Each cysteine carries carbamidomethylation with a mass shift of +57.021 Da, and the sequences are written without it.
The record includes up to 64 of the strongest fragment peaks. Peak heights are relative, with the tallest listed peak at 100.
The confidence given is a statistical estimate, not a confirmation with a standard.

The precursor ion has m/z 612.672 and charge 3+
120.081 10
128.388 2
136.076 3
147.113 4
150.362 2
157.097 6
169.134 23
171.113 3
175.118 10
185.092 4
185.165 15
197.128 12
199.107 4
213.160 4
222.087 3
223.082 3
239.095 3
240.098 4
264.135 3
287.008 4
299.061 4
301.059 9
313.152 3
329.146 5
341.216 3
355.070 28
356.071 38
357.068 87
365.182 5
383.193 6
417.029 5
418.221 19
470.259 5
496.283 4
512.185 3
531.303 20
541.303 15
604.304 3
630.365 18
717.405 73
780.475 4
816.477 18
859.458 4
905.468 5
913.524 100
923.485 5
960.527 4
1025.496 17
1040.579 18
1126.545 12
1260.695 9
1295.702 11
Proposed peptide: LVQEAPPSTPVSVLGWR, firm
Modifications: none; Chemical formula: C84H134N22O24; Calculated monoisotopic mass: 1834.9941 Da; Backbone bonds with an ion: 11 of 16; Residues whose order the peaks leave open: L1-V2, P6-T9, G15-W16
Fragment assignments: {"int PS-CO": 157.097, "int PV-CO": 169.134, "int LG": 171.113, "y_1": 175.118, "int PS": 185.092, "a_2": 185.165, "int PV": 197.128, "int TP": 199.107, "b_2": 213.160, "int QEA": 329.146, "b_3": 341.216, "int PPST": 383.193, "y_3": 418.221, "b_4": 470.259, "y_4": 531.303, "b_5": 541.303, "y_5": 630.365, "y_6": 717.405, "y_7": 816.477, "b_9-H2O": 905.468, "y_8": 913.524, "b_9": 923.485, "y_12": 1295.702}

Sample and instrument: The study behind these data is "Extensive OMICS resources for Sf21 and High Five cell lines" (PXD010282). Species in the dataset: Spodoptera frugiperda and Trichoplusia ni. Conditions of this sample: strain: High Five; material: cells; extract: tryptic peptides, high pH reversed-phase prefractionated; method: MaxQuant Andromeda peak list, HCD FTMS. Proteolysis: trypsin. Note that fragments of known charge are reported as if singly charged.